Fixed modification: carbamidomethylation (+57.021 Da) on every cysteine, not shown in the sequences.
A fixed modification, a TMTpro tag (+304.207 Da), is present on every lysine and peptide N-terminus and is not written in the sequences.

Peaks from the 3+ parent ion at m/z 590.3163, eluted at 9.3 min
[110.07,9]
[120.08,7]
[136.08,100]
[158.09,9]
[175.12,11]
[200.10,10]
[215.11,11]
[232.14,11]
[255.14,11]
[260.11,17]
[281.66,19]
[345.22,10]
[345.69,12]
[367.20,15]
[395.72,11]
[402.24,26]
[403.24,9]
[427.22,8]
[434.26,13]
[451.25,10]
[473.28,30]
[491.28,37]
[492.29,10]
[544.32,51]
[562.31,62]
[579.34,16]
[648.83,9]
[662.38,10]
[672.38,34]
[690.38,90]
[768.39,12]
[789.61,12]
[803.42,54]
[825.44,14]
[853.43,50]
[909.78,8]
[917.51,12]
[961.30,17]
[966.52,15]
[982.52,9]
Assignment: EGAQYLMQAAGLGR
P(correct): 99%
Mods: only the fixed ones; Formula: C70[13C]7H126N20[15N]2O23S; Calculated monoisotopic mass: 1767.9262 Da; Share of listed intensity explained: 75%; Cleavages seen: 13 of 13; Stretches of unproven order: none
Assigned peaks: 175.12 y1, 232.14 y2, 345.22 y3, 402.24 y4, 473.28 y5, 544.32 y6, 672.38 y7, 803.42 y8, 434.26 b1, 491.28 b2, 562.31 b3, 690.38 b4, 853.43 b5, 966.52 b6, 158.09 y1-NH3, 215.11 y2-NH3, 662.38 a4, 825.44 a5, 200.10 internal AQ, 260.11 internal MQ, 136.08 Imm-Y

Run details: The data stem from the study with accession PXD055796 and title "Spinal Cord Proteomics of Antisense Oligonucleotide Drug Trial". Species: Homo sapiens. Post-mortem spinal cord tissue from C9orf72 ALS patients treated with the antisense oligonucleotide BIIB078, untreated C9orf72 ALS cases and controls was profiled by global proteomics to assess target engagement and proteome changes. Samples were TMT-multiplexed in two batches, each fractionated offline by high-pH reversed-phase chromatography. The sample: run type: fraction series; material: spinal cord tissue; extract: high-pH reversed-phase peptide fraction; fraction: 05. The proteins had been digested by trypsin. Note that the data were acquired on Orbitrap Astral with HCD fragmentation.